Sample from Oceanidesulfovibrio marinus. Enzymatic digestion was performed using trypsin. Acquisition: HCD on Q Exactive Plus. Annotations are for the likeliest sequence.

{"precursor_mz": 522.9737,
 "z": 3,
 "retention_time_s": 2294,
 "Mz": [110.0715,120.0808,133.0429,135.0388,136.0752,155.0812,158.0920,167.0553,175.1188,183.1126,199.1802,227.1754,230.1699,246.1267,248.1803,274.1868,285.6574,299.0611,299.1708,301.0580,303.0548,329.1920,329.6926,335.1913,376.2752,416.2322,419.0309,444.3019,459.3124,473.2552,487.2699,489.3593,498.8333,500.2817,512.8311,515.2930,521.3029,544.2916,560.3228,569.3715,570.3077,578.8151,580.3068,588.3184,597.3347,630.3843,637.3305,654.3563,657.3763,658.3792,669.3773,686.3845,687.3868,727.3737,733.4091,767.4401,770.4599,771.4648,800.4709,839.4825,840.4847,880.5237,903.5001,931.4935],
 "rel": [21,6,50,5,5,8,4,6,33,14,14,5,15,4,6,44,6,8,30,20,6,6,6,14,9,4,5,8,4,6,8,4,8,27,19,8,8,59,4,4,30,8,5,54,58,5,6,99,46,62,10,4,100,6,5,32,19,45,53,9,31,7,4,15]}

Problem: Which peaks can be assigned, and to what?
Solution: {"y1": 175.12, "y2": 274.19, "y4": 500.28, "y5": 597.33, "y5^2": 299.17, "y6": 654.36, "y7": 767.44, "y8": 880.52, "b2": 416.23, "b3": 487.27, "b4": 588.32, "b5": 687.39, "b6": 800.47, "y1-17": 158.09, "y5-17": 580.31, "y6-17": 637.33, "b4-18": 570.31, "b5-18": 669.38, "a4": 560.32, "int GP": 155.08, "int LI-28": 199.18, "int LI": 227.18, "tag ion": 230.17}

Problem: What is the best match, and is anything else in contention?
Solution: [TMT6plex]-GEATVLIGPPEVR (near certain)

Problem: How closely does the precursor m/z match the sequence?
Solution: The calculated m/z comes out at 522.9733, for an error of +0.8 ppm.

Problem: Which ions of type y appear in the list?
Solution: y1, y2, y4, y5, y6, y7 and y8.